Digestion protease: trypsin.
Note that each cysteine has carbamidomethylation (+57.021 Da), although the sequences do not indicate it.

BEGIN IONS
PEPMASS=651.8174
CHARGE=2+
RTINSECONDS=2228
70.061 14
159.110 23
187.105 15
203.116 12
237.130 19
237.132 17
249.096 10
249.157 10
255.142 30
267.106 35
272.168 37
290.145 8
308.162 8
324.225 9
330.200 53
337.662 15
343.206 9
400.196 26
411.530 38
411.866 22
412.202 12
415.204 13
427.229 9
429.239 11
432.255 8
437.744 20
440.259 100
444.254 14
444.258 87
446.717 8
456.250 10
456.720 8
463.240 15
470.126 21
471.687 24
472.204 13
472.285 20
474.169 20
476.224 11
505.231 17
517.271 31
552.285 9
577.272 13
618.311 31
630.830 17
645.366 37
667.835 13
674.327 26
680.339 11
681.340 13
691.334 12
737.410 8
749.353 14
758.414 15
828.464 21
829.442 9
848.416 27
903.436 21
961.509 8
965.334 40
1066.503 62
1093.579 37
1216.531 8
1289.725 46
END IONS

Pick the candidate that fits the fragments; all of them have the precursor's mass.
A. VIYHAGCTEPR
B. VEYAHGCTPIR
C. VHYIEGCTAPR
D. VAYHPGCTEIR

VHYIEGCTAPR, listed as C. Ion matches (b and y): 1 for A, 0 for B, 7 for C and 0 for D.

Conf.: 99%
Identified fragments:
237.132	b2
255.142	y2-NH3
272.168	y2
343.206	y3
400.196	b3
427.229	y4-NH3
444.258	y4
681.340	b6-H2O
903.436	y8
1066.503	y9